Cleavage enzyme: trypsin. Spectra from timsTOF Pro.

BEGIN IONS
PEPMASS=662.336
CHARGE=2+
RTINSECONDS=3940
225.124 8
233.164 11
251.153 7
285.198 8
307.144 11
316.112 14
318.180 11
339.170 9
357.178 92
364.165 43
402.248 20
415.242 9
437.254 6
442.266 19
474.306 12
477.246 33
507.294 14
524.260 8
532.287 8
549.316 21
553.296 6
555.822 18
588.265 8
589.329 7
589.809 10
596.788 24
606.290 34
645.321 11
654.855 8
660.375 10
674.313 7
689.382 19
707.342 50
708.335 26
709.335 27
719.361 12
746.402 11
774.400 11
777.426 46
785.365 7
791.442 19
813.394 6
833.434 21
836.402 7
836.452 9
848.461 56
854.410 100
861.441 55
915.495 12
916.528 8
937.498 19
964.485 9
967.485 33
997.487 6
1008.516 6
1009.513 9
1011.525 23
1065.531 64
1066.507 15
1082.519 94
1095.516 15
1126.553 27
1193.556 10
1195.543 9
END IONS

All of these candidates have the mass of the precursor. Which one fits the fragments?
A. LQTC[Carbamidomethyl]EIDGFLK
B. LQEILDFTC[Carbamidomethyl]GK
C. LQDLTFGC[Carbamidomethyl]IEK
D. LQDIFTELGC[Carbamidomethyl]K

Answer: D
A count of matched b and y ions gives 1 for A, 3 for B, 5 for C and 9 for D.

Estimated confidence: 99%
Identified fragments: y7 (854.410), y9 (1082.519), b3 (357.178), y6 (707.342), y3 (364.165), y5 (606.290), y4 (477.246), y8 (967.485), y10-H2O²⁺ (596.788), y2 (307.144), y10-NH3 (1193.556), b3-H2O (339.170), b2-NH3 (225.124), y7-H2O (836.402)